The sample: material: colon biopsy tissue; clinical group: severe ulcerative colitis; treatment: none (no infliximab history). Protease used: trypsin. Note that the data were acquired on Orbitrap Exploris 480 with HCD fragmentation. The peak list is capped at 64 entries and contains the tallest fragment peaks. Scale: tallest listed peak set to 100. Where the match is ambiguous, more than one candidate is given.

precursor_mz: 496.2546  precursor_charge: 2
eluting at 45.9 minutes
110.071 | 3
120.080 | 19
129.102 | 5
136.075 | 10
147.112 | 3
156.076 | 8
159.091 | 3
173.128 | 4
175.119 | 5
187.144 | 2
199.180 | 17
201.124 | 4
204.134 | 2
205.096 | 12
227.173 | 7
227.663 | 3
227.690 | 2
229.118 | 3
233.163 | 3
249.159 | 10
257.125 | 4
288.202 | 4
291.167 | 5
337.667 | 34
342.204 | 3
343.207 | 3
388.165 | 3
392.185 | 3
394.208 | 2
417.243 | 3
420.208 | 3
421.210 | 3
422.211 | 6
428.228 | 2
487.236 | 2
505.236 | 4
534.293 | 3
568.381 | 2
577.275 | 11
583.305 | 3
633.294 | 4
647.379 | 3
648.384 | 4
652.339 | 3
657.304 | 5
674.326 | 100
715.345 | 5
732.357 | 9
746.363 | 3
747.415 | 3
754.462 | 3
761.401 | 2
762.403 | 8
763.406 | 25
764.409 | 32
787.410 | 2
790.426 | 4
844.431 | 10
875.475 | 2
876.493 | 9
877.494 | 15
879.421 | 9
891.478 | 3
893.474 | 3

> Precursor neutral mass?
First m/z − 1.00728, then × 2: 990.495 Da.

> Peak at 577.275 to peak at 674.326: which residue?
The two peaks differ by 97.051; this matches proline (P), residue mass 97.053.

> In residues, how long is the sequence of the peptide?
Peptide length = 8 residues.

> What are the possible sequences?
FGIPC(+57.02)ELR (confidence 0.99)

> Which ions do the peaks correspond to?
* 175.119 = y(1)
* 288.202 = y(2)
* 417.243 = y(3)
* 577.275 = y(4)
* 674.326 = y(5)
* 337.667 = y(5)++
* 787.410 = y(6)
* 394.208 = y(6)++
* 844.431 = y(7)
* 205.096 = b(2)
* 657.304 = y(5)-NH3
* 120.080 = imm(F)